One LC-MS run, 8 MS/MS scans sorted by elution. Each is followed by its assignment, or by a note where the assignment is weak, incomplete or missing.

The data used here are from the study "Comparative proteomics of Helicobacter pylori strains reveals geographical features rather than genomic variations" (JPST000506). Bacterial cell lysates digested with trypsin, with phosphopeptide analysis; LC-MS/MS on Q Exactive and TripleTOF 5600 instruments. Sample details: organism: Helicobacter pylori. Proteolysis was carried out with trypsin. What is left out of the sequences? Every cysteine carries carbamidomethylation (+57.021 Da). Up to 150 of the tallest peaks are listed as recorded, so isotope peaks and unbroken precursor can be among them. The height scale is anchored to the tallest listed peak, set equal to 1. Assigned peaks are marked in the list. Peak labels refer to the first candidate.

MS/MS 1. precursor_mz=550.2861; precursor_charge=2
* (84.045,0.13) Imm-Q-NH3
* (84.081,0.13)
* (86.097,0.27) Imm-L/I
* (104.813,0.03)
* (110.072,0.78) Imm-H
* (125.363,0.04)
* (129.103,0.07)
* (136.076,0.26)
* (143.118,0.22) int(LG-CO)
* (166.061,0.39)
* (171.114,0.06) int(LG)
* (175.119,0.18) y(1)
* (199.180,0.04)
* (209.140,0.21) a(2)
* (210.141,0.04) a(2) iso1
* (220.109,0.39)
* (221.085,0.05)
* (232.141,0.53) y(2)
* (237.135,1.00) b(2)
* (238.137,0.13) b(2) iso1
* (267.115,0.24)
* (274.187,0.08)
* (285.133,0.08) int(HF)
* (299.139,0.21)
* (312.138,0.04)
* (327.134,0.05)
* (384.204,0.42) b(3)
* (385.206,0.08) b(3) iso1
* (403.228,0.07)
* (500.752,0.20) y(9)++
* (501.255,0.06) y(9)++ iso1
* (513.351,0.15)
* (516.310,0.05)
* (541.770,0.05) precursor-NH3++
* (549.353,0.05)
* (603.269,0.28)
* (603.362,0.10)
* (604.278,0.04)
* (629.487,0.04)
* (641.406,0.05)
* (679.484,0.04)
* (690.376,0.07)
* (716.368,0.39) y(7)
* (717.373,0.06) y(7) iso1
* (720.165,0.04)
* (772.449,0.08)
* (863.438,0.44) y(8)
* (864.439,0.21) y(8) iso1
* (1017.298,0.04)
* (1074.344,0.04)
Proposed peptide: VHFLGQAN[Deamidated]GR 98%
Calculated mass: 1098.5570 Da; Stretches of unproven order: L4-N8

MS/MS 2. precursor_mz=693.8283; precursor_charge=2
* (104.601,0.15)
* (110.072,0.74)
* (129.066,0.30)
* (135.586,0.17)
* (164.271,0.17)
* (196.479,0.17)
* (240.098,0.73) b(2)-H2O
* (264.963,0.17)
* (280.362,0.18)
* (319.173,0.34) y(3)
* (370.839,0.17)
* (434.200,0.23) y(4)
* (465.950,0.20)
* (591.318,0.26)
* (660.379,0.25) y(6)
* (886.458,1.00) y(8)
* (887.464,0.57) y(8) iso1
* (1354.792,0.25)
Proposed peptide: EQENPEILN[Deamidated]GSR 90%
Calculated mass: 1385.6423 Da; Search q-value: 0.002; Organism: Helicobacter pylori; Stretches of unproven order: E1-N4, P5-E6, G10-R12

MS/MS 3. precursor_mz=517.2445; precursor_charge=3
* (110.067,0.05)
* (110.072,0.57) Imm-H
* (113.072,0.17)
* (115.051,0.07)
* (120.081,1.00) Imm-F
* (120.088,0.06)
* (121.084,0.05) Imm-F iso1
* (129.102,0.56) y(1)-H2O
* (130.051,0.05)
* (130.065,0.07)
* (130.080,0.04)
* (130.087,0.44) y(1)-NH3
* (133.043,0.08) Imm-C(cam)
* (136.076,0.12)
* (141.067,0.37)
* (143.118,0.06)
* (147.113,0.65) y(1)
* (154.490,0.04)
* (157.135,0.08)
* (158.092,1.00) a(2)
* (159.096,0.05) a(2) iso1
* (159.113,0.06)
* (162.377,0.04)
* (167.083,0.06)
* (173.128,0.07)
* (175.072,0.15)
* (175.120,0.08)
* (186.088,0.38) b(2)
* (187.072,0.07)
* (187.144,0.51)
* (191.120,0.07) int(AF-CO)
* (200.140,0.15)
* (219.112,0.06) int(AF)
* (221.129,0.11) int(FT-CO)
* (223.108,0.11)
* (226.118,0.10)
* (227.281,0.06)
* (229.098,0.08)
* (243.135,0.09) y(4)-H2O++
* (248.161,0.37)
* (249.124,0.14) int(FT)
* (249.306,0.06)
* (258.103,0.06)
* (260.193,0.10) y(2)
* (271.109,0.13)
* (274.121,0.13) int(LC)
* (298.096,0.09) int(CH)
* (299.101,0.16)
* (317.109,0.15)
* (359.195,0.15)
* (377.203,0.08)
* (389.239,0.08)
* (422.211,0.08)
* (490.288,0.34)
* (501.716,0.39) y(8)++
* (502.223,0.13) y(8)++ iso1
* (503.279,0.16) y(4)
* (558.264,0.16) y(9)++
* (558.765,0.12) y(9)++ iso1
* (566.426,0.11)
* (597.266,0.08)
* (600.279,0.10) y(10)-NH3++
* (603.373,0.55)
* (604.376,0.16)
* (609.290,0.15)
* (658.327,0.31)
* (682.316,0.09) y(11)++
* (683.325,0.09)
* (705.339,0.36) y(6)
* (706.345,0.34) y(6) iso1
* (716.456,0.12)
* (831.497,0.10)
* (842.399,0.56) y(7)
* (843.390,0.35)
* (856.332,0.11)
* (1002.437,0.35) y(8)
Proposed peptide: NAFTLCHSDENIK via the M+1 peak 99%
Calculated mass: 1547.7038 Da; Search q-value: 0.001; Stretches of unproven order: N1-A2, F3-T4, S8-D9, E10-N11

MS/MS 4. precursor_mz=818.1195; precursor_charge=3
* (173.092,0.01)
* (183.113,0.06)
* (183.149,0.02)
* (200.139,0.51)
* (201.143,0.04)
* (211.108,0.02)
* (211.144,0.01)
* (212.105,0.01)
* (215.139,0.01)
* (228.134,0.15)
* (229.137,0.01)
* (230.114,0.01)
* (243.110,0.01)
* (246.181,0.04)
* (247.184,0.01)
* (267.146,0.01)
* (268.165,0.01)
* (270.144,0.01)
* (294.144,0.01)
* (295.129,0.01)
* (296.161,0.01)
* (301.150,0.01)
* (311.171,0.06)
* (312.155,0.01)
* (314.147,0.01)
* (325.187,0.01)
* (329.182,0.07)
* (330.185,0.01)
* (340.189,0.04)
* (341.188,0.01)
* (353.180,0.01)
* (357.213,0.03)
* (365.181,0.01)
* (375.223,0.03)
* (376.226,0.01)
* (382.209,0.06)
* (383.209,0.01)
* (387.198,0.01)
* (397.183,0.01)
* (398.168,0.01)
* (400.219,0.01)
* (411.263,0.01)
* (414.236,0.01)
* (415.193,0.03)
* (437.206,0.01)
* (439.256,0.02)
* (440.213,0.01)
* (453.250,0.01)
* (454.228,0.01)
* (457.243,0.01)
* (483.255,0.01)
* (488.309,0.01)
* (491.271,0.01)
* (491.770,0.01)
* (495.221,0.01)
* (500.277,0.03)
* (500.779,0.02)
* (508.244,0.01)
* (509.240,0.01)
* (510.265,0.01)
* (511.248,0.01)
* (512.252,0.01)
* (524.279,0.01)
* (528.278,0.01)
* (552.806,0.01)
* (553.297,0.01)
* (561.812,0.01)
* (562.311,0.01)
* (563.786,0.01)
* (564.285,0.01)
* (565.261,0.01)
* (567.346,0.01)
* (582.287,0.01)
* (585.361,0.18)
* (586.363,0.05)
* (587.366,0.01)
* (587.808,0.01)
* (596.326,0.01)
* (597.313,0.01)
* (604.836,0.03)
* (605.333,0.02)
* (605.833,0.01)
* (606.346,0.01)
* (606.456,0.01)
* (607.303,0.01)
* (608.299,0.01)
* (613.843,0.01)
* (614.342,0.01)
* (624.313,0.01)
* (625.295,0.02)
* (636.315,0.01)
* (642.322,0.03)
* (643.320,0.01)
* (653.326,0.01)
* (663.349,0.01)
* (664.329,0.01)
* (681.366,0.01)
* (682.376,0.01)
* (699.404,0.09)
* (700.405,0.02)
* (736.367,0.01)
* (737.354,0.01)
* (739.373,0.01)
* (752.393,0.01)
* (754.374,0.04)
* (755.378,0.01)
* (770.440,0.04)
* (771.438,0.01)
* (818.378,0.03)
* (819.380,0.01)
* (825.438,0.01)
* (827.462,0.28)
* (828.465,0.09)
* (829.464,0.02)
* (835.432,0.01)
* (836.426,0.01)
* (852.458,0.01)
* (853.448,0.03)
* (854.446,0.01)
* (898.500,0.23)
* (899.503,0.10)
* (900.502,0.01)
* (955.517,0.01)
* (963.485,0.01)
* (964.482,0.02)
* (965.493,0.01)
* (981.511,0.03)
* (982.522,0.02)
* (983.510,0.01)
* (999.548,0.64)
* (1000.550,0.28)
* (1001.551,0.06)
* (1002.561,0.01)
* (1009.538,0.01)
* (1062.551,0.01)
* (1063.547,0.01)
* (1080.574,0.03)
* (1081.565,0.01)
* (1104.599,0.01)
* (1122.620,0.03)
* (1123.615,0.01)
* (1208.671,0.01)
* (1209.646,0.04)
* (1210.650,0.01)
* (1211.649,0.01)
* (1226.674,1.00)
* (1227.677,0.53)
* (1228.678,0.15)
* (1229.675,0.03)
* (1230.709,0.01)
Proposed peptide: unassigned

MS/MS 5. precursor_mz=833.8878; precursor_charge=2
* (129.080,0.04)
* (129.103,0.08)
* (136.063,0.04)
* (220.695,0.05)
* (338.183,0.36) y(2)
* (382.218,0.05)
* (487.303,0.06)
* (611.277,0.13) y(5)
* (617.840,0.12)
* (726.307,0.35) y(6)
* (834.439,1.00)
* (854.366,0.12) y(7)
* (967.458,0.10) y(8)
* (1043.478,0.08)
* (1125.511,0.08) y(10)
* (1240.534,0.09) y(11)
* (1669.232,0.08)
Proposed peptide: IANGADSALQN[Deamidated]ASDYR 90%
Calculated mass: 1665.7594 Da; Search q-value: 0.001; Organism: Helicobacter pylori; Stretches of unproven order: I1-A5, S7-A8, A12-D14, Y15-R16

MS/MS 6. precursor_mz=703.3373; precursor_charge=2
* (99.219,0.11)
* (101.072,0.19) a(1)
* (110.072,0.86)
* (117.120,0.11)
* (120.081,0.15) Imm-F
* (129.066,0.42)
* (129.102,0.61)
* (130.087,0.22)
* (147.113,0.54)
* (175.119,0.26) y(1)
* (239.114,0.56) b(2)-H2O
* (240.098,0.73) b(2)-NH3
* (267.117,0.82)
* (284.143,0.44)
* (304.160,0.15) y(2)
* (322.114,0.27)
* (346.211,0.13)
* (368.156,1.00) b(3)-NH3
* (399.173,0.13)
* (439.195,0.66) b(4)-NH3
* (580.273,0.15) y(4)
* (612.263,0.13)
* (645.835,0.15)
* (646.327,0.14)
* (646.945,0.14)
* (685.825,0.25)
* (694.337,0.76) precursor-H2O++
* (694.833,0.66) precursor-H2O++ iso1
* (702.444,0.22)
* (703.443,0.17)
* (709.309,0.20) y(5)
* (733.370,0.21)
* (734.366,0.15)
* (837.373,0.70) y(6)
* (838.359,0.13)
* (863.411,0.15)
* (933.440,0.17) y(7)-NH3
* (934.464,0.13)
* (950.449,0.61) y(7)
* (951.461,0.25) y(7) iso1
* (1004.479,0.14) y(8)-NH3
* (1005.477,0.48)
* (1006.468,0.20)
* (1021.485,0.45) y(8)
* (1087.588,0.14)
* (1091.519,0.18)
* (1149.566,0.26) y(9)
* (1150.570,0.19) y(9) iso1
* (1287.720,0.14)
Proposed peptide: QQQALQQ[Deamidated]EFER 95%
Calculated mass: 1404.6634 Da; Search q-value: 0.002; Stretches of unproven order: E8-F9

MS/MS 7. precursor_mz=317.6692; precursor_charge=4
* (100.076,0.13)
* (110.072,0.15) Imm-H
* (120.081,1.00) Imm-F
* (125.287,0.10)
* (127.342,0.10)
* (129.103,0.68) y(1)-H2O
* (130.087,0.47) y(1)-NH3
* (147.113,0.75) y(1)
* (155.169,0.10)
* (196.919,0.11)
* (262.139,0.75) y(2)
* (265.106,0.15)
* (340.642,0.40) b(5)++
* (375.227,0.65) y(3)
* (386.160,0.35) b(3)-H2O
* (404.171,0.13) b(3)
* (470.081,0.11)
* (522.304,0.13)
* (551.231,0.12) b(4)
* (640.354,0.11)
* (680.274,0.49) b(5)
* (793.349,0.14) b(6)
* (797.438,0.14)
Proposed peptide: HEHFELVLDK via the M+1 peak 99%
Calculated mass: 1265.6404 Da; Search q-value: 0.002; Stretches of unproven order: H1-H3

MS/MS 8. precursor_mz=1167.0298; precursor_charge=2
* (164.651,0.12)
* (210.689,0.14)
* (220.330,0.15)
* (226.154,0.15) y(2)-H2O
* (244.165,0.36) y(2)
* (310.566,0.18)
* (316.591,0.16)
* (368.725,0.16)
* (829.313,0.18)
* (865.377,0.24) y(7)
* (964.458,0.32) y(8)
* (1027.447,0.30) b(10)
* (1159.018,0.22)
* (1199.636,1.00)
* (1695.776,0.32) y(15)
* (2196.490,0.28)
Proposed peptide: NTDGIHSSTNNDIVCFEANPK 55%; or NTDSIHSSANNDIVCFEANPK 30%
More than one sequence is compatible with the scan.